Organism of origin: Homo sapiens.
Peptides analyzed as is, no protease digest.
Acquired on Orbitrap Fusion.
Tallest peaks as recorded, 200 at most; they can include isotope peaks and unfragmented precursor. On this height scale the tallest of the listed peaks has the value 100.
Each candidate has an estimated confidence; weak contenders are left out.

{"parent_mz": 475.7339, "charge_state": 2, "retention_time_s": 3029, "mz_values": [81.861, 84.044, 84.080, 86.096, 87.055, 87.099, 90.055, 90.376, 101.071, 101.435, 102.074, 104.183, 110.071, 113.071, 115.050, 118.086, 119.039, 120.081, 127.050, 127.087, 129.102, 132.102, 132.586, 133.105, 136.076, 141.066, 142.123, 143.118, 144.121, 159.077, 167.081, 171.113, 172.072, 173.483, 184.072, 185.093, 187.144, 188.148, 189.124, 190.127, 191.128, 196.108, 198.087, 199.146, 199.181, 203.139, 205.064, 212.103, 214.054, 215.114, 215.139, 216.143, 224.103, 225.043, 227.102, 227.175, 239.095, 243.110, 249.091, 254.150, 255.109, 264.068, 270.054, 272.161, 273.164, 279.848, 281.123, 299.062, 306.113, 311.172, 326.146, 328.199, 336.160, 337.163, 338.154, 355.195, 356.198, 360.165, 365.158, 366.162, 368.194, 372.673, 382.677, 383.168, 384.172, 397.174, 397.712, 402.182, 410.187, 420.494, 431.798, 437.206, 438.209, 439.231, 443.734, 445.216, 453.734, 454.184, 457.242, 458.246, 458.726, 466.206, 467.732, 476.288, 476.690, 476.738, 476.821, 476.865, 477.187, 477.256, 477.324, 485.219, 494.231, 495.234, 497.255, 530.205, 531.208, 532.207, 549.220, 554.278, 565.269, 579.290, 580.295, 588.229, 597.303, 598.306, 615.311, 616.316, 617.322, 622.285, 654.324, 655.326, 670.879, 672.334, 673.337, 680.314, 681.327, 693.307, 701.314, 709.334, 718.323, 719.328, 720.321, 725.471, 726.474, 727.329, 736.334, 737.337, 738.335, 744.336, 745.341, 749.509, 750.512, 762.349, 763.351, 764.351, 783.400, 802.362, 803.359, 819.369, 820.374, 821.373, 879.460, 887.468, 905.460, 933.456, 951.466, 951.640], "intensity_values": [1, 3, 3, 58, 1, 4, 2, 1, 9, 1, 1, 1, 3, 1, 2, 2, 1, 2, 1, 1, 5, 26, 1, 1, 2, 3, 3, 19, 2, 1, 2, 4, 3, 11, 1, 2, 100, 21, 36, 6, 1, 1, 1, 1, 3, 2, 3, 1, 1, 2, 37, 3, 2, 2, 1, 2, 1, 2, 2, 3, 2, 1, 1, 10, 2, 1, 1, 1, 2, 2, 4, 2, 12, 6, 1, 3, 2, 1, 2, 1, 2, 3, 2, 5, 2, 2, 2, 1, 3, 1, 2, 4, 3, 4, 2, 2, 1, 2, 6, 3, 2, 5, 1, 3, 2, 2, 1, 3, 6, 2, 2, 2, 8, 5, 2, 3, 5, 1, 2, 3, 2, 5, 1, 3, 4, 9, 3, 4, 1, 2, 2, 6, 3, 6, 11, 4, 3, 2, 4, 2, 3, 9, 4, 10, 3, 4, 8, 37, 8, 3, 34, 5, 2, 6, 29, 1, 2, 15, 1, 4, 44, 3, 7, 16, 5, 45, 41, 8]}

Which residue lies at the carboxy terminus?
It is leucine or isoleucine (L/I).

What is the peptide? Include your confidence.
* TLGGGAGTM[Oxidation]GL - 99%

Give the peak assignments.
132.102 y1
189.124 y2
336.160 y3
437.206 y4
494.231 y5
565.269 y6
622.285 y7
736.334 y9
215.139 b2
272.161 b3
457.242 b6
615.311 b8
762.349 b9
819.369 b10
171.113 y2-H2O
672.334 y9-CH4SO
718.323 y9-H2O
254.150 b3-H2O
311.172 b4-H2O
368.194 b5-H2O
439.231 b6-H2O
597.303 b8-H2O
744.336 b9-H2O
187.144 a2
443.734 prec-CH4SO++
172.072 GGG internal
243.110 GGGA internal
306.113 GTM[Oxidation] internal
86.096 immonium L/I
87.099 immonium L/I iso1
133.105 y1 iso1
188.148 a2 iso1
190.127 y2 iso1
216.143 b2 iso1
273.164 b3 iso1
337.163 y3 iso1
458.246 b6 iso1
495.234 y5 iso1

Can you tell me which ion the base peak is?
What appears at m/z 187.144 is a2, namely the first 2 residues (TL), charge 1+, minus CO.

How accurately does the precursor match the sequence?
Error -0.7 ppm vs. calculated m/z 475.7342.

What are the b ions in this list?
b2, b3, b6, b8, b9 and b10.